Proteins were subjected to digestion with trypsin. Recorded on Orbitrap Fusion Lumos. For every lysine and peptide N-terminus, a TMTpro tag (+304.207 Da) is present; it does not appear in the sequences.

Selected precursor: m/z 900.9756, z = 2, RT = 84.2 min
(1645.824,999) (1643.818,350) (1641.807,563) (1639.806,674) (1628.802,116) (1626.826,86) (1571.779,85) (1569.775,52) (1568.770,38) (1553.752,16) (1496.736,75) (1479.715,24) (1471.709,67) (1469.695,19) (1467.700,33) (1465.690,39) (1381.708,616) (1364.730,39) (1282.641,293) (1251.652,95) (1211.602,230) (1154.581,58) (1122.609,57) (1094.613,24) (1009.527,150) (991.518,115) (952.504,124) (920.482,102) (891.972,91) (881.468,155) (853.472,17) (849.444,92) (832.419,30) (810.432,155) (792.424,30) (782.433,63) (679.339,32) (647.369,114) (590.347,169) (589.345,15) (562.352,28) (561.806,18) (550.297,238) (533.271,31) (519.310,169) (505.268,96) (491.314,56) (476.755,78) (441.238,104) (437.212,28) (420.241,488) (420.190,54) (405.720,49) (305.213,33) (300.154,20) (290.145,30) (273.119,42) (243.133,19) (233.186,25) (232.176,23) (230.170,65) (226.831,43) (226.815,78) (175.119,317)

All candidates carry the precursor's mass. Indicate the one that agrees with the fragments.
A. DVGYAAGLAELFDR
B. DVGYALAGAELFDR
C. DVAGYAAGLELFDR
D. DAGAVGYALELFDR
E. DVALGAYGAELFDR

Answer: C
Matched b and y ion counts: 17 for A, 15 for B, 25 for C, 13 for D and 15 for E.

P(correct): 99%
Peak identities:
175.119 → y1
290.145 → y2
437.212 → y3
550.297 → y4
679.339 → y5
792.424 → y6
849.444 → y7
920.482 → y8
991.518 → y9
1154.581 → y10
1211.602 → y11
1282.641 → y12
1381.708 → y13
420.241 → b1
519.310 → b2
590.347 → b3
647.369 → b4
810.432 → b5
881.468 → b6
952.504 → b7
1009.527 → b8
1122.609 → b9
1251.652 → b10
1364.730 → b11
1626.826 → b13
273.119 → y2-17
420.190 → y3-17
533.271 → y4-17
832.419 → y7-17
491.314 → a2
562.352 → a3
782.433 → a5
853.472 → a6
1094.613 → a9
891.972 → prec-18^2+
243.133 → internal-LE
300.154 → internal-GLE
305.213 → whole tag